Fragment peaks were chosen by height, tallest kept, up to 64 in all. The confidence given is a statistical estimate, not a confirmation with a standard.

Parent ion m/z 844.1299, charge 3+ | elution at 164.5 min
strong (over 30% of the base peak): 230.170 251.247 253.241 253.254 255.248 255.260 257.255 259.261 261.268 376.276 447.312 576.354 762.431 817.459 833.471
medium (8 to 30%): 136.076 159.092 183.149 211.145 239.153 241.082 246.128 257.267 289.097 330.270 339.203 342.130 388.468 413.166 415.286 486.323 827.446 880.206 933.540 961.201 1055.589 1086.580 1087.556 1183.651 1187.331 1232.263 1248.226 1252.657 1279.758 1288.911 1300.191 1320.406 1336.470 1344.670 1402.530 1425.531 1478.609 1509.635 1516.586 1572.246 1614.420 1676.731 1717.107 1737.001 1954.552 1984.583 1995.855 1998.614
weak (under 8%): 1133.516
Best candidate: [+42.0106]-SETAGK[+229.1629]PIQC[+57.0215]LAAVAWEAK[+229.1629] [90%]
PTMs: acetylation on the N-terminus, a TMT 6/10/11-plex tag on K6, carbamidomethylation on C10 and a TMT 6/10/11-plex tag on K19
Formula: C107[13C]8H186N26[15N]2O33S
Theoretical neutral mass: 2529.3667 Da
Precursor mass error: +0.5 ppm
Backbone bonds with an ion: 7 of 18
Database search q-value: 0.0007
Taxon: Mytilus galloprovincialis
Precursor neutral mass: 2529.368 Da
Marked peaks: 230.170 -> cleaved tag | 447.312 -> y2 | 762.431 -> y4 | 833.471 -> y5 | 576.354 -> y3 | 376.276 -> y1 | 342.130 -> b3-H2O | 339.203 -> int PIQ | 1055.589 -> b8 | 241.082 -> b2-H2O | 159.092 -> immonium W | 486.323 -> int AGK[+229.1629] | 827.446 -> b6-H2O | 1183.651 -> b9 | 413.166 -> b4-H2O

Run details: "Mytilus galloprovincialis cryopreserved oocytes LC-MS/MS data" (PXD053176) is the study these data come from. Source species: Mytilus galloprovincialis. Protein extraction, acetone precipitation, TCEP reduction, iodoacetamide alkylation, trypsin digestion, TMT10plex labelling, multiplexing and pre-fractionation into 8 fractions; LC-ESI-MS/MS on an LTQ Orbitrap Elite. The sample: material: oocytes; multiplexed conditions: seawater control, DMSO 1.5 M, ethylene glycol 1.5 M, each cryoprotectant with flash freezing or monitored slow freezing; fraction: 5. Peptides were generated by digestion with trypsin. The spectra were recorded on LTQ Orbitrap Elite.